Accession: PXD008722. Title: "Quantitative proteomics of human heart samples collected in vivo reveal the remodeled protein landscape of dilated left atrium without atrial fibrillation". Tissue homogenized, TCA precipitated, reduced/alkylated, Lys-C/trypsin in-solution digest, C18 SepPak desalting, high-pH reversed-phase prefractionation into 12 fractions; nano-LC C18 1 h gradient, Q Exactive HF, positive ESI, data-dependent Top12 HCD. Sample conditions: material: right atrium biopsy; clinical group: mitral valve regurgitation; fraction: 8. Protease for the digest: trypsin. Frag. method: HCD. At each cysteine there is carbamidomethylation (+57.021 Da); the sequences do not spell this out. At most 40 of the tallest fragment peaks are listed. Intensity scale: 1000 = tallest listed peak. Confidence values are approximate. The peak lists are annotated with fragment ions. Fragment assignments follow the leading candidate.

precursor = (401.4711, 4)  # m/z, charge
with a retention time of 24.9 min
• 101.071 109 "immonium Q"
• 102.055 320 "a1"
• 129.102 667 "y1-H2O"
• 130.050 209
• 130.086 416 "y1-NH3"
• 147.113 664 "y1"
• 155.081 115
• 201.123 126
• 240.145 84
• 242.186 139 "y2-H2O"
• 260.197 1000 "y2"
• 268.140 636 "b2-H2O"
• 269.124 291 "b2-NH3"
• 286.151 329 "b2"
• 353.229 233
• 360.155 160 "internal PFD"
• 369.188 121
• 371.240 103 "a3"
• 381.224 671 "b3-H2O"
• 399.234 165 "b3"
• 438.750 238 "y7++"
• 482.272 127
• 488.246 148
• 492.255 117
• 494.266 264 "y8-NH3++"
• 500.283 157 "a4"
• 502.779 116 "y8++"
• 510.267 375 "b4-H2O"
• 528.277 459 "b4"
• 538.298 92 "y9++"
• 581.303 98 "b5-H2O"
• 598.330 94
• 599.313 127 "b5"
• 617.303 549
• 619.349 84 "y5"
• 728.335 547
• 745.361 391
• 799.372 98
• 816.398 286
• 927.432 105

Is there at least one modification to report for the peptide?
Negative.

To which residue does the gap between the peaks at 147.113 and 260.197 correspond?
Delta = 113.084; match: leucine or isoleucine (L/I) (residue mass 113.084).

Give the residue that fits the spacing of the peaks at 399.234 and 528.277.
With a residue mass of 129.043, glutamate (E) matches the gap of 129.043.

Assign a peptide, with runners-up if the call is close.
ERLEAQTRPFDLK (confidence 99%)

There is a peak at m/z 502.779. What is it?
The ion observed at m/z 502.779 is y8++. It represents the last 8 residues (QTRPFDLK), charge 2+.

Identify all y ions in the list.
y1, y2, y5, y7, y8 and y9.

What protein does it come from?
Myosin-7 (MYH7, P12883), residues 22 to 34.